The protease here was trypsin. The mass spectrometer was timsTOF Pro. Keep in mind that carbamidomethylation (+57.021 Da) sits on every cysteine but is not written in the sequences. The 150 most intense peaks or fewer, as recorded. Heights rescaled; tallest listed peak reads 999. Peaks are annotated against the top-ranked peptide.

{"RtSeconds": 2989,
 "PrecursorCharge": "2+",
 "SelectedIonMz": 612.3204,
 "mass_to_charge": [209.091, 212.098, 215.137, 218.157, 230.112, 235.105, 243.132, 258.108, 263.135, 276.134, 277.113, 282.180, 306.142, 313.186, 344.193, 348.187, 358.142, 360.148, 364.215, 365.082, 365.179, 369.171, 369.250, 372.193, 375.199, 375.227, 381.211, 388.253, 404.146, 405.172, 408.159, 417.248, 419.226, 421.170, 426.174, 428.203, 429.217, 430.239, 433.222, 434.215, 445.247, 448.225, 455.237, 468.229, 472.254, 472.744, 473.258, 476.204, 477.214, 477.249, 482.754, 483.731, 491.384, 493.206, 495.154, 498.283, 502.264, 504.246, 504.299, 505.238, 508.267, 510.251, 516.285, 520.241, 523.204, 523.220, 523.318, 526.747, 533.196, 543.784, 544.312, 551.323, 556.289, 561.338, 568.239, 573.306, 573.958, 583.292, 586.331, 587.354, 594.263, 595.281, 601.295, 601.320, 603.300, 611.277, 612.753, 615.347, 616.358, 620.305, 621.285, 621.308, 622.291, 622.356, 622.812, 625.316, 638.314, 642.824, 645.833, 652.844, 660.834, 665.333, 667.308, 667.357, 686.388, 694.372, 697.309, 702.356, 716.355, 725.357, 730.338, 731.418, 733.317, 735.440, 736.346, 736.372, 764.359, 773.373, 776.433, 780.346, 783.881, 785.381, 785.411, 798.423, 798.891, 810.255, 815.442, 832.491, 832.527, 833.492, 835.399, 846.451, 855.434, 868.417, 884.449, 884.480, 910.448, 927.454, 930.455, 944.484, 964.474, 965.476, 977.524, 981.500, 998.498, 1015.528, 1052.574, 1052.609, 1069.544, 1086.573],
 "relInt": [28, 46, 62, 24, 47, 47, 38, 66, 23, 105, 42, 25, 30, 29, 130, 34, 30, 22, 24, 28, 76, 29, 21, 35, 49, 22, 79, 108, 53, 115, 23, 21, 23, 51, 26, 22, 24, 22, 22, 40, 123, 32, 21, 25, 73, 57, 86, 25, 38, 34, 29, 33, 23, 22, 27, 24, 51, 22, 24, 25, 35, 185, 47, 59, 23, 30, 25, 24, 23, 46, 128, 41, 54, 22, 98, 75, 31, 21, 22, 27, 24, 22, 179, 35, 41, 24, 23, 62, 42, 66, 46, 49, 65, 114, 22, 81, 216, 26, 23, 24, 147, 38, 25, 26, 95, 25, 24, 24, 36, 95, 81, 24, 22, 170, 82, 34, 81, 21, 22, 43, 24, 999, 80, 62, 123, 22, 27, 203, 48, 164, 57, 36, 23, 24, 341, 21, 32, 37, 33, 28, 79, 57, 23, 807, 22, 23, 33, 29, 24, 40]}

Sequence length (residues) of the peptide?
10 residues in total.

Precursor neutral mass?
It is 1222.626 Da, since (m/z − 1.00728) × 2 gives that value.

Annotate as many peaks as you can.
381.211 y3 +YAK | 510.251 y4 +E | 638.314 y5 +Q | 785.381 y6 +F | 884.449 y7 +V | 981.500 y8 +P | 243.132 b2 +LE | 620.305 y5-18 | 621.285 y5-17 | 434.215 y7-17^2 | 964.474 y8-17 | 215.137 a2 | 344.193 internal PVF | 375.199 internal VFQ | 405.172 internal FQE | 421.170 internal QEY | 472.254 internal PVFQ | 504.246 internal VFQE | 568.239 internal FQEY | 601.295 internal PVFQE | 764.359 internal PVFQEY | 621.308 y5-18 isotope | 965.476 y8-17 isotope

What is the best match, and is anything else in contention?
LEPVFQEYAK, probability 99%

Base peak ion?
Ion y6 is the peak at m/z 785.381: the last 6 residues (FQEYAK), charge 1+.

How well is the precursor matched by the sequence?
With a calculated m/z of 612.3190, the error comes to +2.3 ppm.

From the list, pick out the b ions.
b2.